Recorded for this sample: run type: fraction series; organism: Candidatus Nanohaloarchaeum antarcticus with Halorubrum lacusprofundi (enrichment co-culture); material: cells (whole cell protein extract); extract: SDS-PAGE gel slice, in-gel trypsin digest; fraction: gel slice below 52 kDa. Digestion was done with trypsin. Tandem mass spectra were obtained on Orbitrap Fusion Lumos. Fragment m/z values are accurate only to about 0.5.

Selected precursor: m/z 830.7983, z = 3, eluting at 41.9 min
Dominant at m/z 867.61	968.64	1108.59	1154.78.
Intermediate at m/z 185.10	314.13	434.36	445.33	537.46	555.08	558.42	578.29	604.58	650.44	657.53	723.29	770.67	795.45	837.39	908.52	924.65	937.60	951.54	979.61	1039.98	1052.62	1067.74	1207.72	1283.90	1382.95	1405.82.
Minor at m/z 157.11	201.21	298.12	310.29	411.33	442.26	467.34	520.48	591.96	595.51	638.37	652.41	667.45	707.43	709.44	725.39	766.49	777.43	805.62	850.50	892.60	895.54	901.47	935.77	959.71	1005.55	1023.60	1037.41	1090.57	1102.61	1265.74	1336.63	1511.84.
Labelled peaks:
445.33: y4
558.42: y5
657.53: y6
770.67: y7
867.61: y8
434.36: y8++
968.64: y9
1067.74: y10
1154.78: y11
1283.90: y12
1382.95: y13
1511.84: y14
185.10: b2
314.13: b3
442.26: b5
652.41: b7
837.39: b9
908.52: b10
979.61: b11
1108.59: b12
555.08: b12++
1207.72: b13
604.58: b13++
1336.63: b14
1023.60: b21++
201.21: y2-NH3
850.50: y8-NH3
1090.57: b12-H2O
595.51: b13-H2O++
1405.82: b15-H2O
157.11: a2
951.54: a11 or y9-NH3
Ranked matches:
1. ALEAGPLANAAEVESVTPLVINIAK (0.99)
Mods: none
Theoretical neutral mass: 2489.3741 Da
Intensity explained: 70%
Cleavages seen: 17 of 24
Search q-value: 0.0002
Precursor neutral mass: 2489.373 Da
Residues the ladder does not order: A1-L2, A4-G5, P6-L7, A8-N9, N22-K25